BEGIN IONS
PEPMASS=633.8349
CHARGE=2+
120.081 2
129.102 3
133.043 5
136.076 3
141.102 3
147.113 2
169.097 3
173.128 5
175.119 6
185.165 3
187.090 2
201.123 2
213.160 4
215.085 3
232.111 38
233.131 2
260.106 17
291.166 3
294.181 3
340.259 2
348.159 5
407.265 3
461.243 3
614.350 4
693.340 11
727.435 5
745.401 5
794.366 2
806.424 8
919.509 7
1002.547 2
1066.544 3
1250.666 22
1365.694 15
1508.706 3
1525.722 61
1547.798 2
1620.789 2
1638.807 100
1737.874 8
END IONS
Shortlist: {"SLM(ox)LISSDISGK": 0.90}
Chemical formula: C53H95N13O20S; Calculated monoisotopic mass: 1265.6537 Da; Share of listed intensity explained: 14%; Bonds covered: 6 of 11; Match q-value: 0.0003; Order not fixed by the main ion series: S1-L2, S6-I9, S10-G11
Ions assigned:
ion	m/z
y1-18	129.102
y1	147.113
a2	173.128
b2	201.123
y3	291.166
b3	348.159
b4	461.243
y7	693.340
y8	806.424
y9	919.509
y10-64	1002.547
y10	1066.544

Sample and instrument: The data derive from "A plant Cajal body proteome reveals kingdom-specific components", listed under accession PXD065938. The biological source of the sample is Nicotiana benthamiana. Conditions of this sample: material: leaf nuclear fractions and isolated Cajal bodies; extract: fluorescence-activated sorted nuclei and particles, crosslink reversed; method: label-free, Orbitrap Exploris 480, top20 HCD; pooled peak list. Digestion was done with trypsin. Charge deconvolution was applied to those fragments whose charge was readable.